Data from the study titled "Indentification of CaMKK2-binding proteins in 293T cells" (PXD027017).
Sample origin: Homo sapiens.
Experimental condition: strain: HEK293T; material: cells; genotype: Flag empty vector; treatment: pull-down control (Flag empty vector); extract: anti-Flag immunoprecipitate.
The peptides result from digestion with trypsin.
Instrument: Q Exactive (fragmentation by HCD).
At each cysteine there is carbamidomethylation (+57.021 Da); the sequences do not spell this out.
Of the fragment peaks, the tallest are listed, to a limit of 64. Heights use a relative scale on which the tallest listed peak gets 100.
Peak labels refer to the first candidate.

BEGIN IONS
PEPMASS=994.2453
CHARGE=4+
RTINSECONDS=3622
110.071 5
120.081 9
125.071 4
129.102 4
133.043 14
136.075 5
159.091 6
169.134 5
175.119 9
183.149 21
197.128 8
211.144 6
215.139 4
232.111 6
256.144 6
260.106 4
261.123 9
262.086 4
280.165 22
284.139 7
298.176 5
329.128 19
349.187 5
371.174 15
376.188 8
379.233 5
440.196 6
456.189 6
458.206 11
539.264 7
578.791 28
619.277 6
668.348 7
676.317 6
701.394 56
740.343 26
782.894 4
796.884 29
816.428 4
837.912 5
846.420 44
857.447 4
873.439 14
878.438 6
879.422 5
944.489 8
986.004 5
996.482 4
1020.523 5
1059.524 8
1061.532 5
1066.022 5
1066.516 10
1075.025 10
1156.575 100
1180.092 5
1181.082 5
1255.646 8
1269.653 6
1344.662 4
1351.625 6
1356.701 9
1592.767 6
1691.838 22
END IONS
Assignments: 175.119 y1 +R, 701.394 y6, 816.428 y7 +D, 873.439 y8 +G, 1059.524 y9 +W, 1156.575 y10 +P, 578.791 y10++, 1269.653 y11 +L, 1356.701 y12 +S, 1351.625 b11, 676.317 b11++, 740.343 b12++ +Q, 1592.767 b13 +I, 796.884 b13++, 1691.838 b14 +V, 846.420 b14++, 944.489 b16++ +PV, 1075.025 b18++ +TC, 1180.092 b20++ +PI, 837.912 b14-NH3++, 986.004 b17-H2O++, 1066.022 b18-H2O++, 1066.516 b18-NH3++, 169.134 int. VP-CO, 183.149 int. PI-CO, 197.128 int. VP, 211.144 int. PI, 215.139 int. IT, 232.111 int. CV-CO, 256.144 int. PW-CO, 260.106 int. CV, 262.086 int. TC, 280.165 int. PVT-H2O, 284.139 int. PW, 298.176 int. PVT, 371.174 int. CPI, 456.189 int. PWGD, 458.206 int. PVTC, 668.348 int. PVTCPI, 110.071 imm(H), 120.081 imm(F), 133.043 imm(C(cam)), 159.091 imm(W)
Possible peptides:
  LLDHCNSNHLFQIVPVTCPICVSLPWGDPSQITR	very likely
Modified residues: only the fixed ones
Molecular formula: C175H273N49O51S3
Calculated mass: 3972.9437 Da
Error: +2.1 ppm
Bonds covered: 15 of 33
Species: Homo sapiens